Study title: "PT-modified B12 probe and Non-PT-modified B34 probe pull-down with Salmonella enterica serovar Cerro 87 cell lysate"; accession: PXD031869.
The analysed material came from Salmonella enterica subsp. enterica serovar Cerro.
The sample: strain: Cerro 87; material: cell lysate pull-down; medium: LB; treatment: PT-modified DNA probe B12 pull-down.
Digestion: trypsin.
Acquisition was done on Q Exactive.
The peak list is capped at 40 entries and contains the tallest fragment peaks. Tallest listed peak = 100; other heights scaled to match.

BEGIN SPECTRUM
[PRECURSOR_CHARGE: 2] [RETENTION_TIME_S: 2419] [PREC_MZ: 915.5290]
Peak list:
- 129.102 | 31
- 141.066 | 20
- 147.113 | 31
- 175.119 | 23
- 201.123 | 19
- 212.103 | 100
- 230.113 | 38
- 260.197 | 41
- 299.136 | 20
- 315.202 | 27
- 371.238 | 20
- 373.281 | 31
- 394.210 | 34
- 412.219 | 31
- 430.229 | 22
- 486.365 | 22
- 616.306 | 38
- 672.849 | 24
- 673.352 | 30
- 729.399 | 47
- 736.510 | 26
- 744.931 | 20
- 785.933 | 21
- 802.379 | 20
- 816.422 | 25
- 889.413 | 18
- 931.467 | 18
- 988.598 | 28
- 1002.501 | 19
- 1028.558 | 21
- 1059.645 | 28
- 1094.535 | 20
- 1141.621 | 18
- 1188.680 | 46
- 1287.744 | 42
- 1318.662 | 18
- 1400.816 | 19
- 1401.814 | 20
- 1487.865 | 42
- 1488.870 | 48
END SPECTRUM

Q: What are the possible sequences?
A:
1) GTAISLVEAHDHLLLLK [near certain]

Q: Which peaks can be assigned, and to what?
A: 129.10 (y1-H2O), 141.07 (b2-H2O), 147.11 (y1), 201.12 (int(IS)), 212.10 (b3-H2O), 230.11 (b3), 260.20 (y2), 373.28 (y3), 412.22 (b5-H2O), 430.23 (b5), 486.37 (y4), 616.31 (b12++), 672.85 (b13++), 673.35 (b13++ iso1), 729.40 (b14++), 736.51 (y6), 785.93 (b15++), 988.60 (y8), 1094.54 (b11), 1188.68 (y10), 1287.74 (y11), 1400.82 (y12), 1401.81 (y12 iso1), 1487.87 (y13), 1488.87 (y13 iso1)

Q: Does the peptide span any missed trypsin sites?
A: No, none.

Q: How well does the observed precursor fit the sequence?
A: With a calculated m/z of 915.5278, the error comes to +1.3 ppm.

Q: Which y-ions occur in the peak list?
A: y1, y2, y3, y4, y6, y8, y10, y11, y12 and y13.

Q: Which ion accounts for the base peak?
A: At m/z 212.103: b3-H2O, corresponding to the first 3 residues (GTA), charge 1+ after loss of water.